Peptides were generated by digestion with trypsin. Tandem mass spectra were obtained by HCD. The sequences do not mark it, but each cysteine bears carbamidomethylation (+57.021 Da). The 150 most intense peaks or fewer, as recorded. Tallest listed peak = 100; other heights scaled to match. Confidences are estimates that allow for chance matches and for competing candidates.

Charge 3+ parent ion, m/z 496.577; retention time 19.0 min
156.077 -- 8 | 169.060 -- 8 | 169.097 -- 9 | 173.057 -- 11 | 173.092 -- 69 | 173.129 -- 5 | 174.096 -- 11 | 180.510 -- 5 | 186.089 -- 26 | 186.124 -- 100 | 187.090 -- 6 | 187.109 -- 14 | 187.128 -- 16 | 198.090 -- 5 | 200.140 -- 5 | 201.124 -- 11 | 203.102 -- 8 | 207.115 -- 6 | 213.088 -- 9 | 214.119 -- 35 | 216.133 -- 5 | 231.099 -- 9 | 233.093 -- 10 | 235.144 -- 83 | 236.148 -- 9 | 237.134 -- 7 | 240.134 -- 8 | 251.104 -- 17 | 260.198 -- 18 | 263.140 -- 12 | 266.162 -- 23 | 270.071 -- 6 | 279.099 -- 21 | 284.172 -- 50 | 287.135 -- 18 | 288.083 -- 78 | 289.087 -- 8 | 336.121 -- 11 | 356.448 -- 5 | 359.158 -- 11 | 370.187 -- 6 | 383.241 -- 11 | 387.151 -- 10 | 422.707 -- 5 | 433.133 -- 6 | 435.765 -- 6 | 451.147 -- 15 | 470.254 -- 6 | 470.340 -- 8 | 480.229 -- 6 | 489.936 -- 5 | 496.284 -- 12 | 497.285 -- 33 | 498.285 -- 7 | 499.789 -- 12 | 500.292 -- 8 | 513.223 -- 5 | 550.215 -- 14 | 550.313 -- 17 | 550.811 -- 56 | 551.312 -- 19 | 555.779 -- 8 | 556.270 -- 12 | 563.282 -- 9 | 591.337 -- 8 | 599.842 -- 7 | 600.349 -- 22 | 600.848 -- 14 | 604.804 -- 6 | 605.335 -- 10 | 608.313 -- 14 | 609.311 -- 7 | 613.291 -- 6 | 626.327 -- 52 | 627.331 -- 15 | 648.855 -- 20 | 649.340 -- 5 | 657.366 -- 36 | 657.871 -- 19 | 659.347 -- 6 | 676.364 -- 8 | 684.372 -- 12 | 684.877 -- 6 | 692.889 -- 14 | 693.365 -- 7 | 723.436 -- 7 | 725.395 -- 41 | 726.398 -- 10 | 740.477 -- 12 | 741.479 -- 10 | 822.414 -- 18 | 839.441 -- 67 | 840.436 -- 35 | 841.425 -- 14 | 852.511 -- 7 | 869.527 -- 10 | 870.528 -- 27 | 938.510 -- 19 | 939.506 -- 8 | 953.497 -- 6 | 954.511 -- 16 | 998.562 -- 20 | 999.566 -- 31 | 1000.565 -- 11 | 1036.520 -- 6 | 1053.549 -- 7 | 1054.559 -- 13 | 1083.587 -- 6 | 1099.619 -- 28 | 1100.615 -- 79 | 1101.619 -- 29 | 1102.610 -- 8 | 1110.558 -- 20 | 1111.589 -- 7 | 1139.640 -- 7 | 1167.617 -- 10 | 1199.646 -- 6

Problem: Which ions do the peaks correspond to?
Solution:
y2 +HK: 284.172
y3 +V: 383.241
y5 +EN: 626.327
y6 +V: 725.395
y7 +N: 839.441
y8 +V: 938.510
y10 +GD: 1110.558
y10^2: 555.779
y11^2 +D: 613.291
b2 +VY: 263.140
b5 +DGD: 550.215
y2-18: 266.162
y5-18: 608.313
y7-17: 822.414
a2: 235.144
int(DGD): 288.083
int(YDG): 336.121
int(DGDV): 387.151
int(YDGD): 451.147
a2 isotope: 236.148
int(DGD) isotope: 289.087
y5-18 isotope: 609.311
y5 isotope: 627.331
y6 isotope: 726.398
y8 isotope: 939.506

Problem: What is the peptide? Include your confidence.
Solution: VYDGDVNVENVHK
ID confidence: 99%
Further peaks fit a co-eluting peptide: TANVTEENRPIIK (3+), giving b2 173.092, y2 260.198, b3 287.135, y6 740.477, y7 869.527, y8 998.562, y9 1099.619